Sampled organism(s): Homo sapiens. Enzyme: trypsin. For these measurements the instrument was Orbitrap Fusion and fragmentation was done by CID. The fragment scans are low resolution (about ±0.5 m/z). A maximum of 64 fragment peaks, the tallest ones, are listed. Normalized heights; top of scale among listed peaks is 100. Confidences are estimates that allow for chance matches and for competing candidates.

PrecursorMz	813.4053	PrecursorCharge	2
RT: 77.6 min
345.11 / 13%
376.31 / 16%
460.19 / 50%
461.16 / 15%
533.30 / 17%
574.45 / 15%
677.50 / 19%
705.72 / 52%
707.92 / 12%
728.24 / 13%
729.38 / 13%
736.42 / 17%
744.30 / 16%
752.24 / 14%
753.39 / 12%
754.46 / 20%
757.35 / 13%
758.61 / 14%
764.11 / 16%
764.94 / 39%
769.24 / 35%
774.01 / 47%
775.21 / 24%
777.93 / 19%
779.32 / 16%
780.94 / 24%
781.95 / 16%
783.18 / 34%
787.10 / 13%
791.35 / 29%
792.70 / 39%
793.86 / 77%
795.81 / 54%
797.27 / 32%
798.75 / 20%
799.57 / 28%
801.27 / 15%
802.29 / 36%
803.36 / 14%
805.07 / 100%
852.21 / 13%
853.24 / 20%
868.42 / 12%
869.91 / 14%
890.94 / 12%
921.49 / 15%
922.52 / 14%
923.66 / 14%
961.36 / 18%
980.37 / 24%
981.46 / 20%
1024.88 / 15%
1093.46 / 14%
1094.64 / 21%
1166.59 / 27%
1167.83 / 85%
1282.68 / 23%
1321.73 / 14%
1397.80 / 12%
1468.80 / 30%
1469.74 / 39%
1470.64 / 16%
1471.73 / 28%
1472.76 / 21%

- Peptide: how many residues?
  11 residues.

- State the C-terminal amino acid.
  Arginine, symbol R.

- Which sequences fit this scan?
  (tmt)-DDNMFQIGK(ac)MR
Confidence: 99%

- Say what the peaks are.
  533.30 → y4+
921.49 → y7+
1166.59 → y9+
345.11 → b1+
460.19 → b2+
852.21 → b5+
980.37 → b6+
1093.46 → b7+
757.35 → y6-NH3+
461.16 → b2+ 13C

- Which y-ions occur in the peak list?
  y4, y7 and y9.

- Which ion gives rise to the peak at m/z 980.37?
  Peak at m/z 980.37, assigned b6+: the first 6 residues (DDNMFQ), charge 1+.

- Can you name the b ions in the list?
  b1, b2, b5, b6 and b7.

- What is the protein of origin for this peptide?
  Activated RNA polymerase II transcriptional coactivator p15 (SUB1, P53999), residues 60 to 70.